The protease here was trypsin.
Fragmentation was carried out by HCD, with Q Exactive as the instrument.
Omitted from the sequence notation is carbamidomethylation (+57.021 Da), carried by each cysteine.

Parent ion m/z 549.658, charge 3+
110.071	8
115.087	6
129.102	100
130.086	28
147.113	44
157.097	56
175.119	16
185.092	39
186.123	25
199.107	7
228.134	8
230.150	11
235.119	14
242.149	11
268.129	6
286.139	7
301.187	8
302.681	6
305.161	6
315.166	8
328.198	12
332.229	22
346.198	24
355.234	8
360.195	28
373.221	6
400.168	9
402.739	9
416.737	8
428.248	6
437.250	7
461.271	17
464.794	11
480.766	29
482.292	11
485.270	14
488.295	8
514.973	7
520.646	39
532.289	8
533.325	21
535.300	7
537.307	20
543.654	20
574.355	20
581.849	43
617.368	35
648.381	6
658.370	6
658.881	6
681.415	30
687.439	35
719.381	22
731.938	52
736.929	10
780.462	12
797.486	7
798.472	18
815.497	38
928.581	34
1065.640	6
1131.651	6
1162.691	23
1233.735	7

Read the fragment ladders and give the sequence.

The uncharged mass of the precursor at m/z 549.658 (3+) is 1645.952 Da.

For the y series, read from the C-terminus and start from water plus a proton (19.018):
y1 147.113: +128.095 = K
y3 332.229: +185.116 = a gap consistent with G + K
y4 461.271: +129.042 = E
y5 574.355: +113.084 = L/I
y6 687.439: +113.084 = L/I
y7 815.497: +128.058 = Q
y8 928.581: +113.084 = L/I
y9 1065.640: +137.059 = H
y10 1162.691: +97.051 = P
y11 1233.735: +71.044 = A
Between the last y ion and the whole peptide (MH+): 413.22 = an unread stretch

b ladder as read from the N-terminus, with a proton (1.007) as the base:
b2 185.092: +184.085 = a gap consistent with P + S
b3 286.139: +101.047 = T
b5 485.270: +199.131 = a gap consistent with A + K
b7 719.381: +234.111 = a gap consistent with A + Y, or F + S, or H + P

From b 286.139, y 1233.735 and the neutral mass: 128.09 = K

From these steps alone: [184.085 Da]TKAPHLQLLE[185.116 Da]K. L = Leu or Ile.

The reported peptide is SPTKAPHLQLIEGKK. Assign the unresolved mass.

SP weighs 184.085, for the gap of 184.085.
GK weighs 185.116, for the gap of 185.116.
Its calculated mass is 1645.952 Da, and the precursor gives 1645.952.

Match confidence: 99%
Labelled peaks: {"y1-H2O": 129.10, "a2": 157.10, "y13²⁺": 731.94, "y1": 147.11, "y10²⁺": 581.85, "y14³⁺": 520.65, "b2": 185.09, "y7": 815.50, "y11²⁺": 617.37, "y6": 687.44, "y8": 928.58, "y12²⁺": 681.42, "b9²⁺": 480.77, "b7²⁺": 360.20, "y1-NH3": 130.09, "int. GK": 186.12, "y10": 1162.69, "y3": 332.23, "b7": 719.38, "y9²⁺": 533.33, "precursor-H2O³⁺": 543.65, "y5": 574.36, "b10²⁺": 537.31, "y7-NH3": 798.47, "y4": 461.27, "b5": 485.27, "int. PH": 235.12, "y14²⁺": 780.46, "y8²⁺": 464.79, "int. LQ": 242.15, "int. TK": 230.15, "b8²⁺": 416.74, "int. LQL": 355.23, "y13³⁺": 488.30, "imm H": 110.07, "int. EGK": 315.17, "int. TKA": 301.19, "y7-H2O": 797.49, "b3": 286.14, "y11": 1233.74, "b4-NH3²⁺": 199.11, "y9": 1065.64, "b12²⁺": 658.37, "int. IEGK": 428.25, "b3-H2O": 268.13}